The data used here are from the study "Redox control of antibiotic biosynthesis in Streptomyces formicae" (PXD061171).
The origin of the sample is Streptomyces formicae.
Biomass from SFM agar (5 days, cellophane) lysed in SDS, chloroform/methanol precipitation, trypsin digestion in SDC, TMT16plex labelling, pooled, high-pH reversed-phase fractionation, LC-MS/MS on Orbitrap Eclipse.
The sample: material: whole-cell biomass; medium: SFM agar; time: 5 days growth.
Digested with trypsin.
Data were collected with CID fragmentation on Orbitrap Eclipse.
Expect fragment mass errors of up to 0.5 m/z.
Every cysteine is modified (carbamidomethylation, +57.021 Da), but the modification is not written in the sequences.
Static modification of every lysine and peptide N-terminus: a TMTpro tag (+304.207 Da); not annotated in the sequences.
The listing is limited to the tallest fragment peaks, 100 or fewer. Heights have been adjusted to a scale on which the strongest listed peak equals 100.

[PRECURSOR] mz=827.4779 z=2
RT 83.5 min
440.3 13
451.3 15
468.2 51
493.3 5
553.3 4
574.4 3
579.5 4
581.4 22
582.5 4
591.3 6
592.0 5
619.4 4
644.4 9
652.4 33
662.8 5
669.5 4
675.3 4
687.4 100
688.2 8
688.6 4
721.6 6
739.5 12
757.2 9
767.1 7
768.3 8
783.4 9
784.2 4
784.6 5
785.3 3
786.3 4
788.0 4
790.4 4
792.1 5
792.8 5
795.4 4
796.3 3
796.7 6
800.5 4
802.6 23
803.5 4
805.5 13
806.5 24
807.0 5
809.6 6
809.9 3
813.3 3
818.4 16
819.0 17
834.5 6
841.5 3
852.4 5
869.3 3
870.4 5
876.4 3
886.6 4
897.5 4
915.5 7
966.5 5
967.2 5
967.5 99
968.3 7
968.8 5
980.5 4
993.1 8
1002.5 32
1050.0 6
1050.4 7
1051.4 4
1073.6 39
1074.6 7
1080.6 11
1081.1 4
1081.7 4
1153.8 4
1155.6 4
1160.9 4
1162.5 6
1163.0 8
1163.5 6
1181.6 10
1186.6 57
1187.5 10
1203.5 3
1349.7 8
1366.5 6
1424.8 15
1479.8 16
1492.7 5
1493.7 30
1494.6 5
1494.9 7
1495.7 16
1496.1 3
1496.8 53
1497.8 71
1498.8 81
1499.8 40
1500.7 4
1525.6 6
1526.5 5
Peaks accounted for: 574.4 y5, 687.4 y6 +L, 802.6 y7 +D, 915.5 y8 +I, 1002.5 y9 +S, 1073.6 y10 +A, 1186.6 y11 +L, 468.2 b1 +Y, 581.4 b2 +L, 652.4 b3 +A, 739.5 b4 +S, 967.5 b6 +ID, 1080.6 b7 +L, 1181.6 b8 +T, 1479.8 b11 +GQI, 897.5 y8-H2O, 834.5 b5-H2O, 1349.7 b10-NH3, 440.3 a1, 553.3 a2, 818.4 precursor-H2O 2+, 582.5 b2 isotope, 803.5 y7 isotope, 1074.6 y10 isotope, 1187.5 y11 isotope
Assignment: YLASIDLTGQIR, 99%
Precursor mass error: -0.6 ppm
Backbone bonds with an ion: 9 of 11
Protein match: Enhanced intracellular survival protein (KY5_3702, A0A291QA97)
Location: 258-269
Taxon: Streptomyces formicae
Residues the ladder does not order: G9-I11